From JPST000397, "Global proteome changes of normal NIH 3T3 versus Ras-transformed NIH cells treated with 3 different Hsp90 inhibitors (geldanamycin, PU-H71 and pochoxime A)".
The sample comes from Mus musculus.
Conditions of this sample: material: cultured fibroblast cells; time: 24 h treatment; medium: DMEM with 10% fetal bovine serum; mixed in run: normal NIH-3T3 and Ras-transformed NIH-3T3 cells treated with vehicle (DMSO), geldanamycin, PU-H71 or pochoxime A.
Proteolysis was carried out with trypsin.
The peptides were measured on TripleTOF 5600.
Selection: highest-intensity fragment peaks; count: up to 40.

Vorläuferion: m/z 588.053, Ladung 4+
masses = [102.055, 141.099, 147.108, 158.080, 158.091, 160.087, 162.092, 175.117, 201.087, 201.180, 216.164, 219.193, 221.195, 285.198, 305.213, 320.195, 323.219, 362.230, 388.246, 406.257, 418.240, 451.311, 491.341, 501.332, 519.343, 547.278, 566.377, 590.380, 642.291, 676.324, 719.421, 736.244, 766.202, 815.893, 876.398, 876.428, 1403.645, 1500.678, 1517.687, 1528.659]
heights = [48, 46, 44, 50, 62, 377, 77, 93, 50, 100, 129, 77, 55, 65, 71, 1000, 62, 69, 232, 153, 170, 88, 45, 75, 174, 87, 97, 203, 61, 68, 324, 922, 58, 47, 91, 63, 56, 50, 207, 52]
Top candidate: [iTRAQ8plex]-TLAEINANRADAEEEAATR [confident]
Modifications: an iTRAQ 8-plex tag on the N-terminus | Chemical formula: C89[13C]7H161N30[15N]O37 | Calculated mass: 2348.1875 Da | Explained intensity: 35% | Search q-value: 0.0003 | Source protein: Cytoplasmic dynein 1 intermediate chain 2 (Dync1i2, O88487) | Neutral mass: 2348.183 Da | Order taken from the database: A7-D11, A12-E13, A16-T18
What each peak is: 175.117 y1 | 418.240 y4 | 547.278 y5 | 676.324 y6 | 876.398 y8 | 1403.645 y13 | 1517.687 y14 | 815.893 y15++ | 406.257 b1 | 519.343 b2 | 590.380 b3 | 719.421 b4 | 158.091 y1-NH3 | 1500.678 y14-NH3 | 501.332 b2-H2O | 491.341 a2 | 102.055 imm. E | 305.213 intact tag